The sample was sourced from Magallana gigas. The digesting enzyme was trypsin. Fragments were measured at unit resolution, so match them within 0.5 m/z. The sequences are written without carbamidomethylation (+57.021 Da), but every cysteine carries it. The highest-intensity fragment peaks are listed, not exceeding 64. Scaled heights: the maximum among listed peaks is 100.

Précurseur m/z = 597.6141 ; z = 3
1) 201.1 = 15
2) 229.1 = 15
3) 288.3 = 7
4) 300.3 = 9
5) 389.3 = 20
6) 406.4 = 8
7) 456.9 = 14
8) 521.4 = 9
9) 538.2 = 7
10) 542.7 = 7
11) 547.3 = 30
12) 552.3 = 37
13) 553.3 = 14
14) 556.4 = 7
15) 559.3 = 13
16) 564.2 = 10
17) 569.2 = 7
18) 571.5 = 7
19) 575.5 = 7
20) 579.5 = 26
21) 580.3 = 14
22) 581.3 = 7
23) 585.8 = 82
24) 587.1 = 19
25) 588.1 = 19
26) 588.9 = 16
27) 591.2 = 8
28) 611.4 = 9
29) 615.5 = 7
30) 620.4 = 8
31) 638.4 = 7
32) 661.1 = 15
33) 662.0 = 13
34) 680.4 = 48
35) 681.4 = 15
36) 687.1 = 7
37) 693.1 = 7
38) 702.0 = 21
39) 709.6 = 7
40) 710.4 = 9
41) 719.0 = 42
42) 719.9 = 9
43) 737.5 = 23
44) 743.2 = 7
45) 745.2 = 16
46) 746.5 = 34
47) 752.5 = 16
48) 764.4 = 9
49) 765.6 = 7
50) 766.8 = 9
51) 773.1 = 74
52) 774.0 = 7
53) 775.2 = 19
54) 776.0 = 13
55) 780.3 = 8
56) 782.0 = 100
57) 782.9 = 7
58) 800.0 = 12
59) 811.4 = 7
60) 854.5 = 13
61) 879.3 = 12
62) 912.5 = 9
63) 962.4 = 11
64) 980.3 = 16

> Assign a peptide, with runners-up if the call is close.
DLATDSFETMQYTLR
ID confidence: 99%

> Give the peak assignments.
782.0 → y13++
585.8 → y9-H2O++
773.1 → y13-H2O++
680.4 → y5
552.3 → y4
746.5 → y12++
547.3 → b10-H2O++
737.5 → y12-H2O++
702.0 → b12++
389.3 → y3
980.3 → b9
752.5 → b13++
229.1 → b2
681.4 → y5 isotope
201.1 → a2
456.9 → y7++
553.3 → y4 isotope
879.3 → b8
800.0 → b14-H2O++
962.4 → b9-H2O
912.5 → y7
521.4 → y8++
611.4 → b11-H2O++
300.3 → b3
620.4 → b11++
406.4 → y6++
288.3 → y2
638.4 → y10++
556.4 → b10++
811.4 → y6

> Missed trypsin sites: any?
There are none.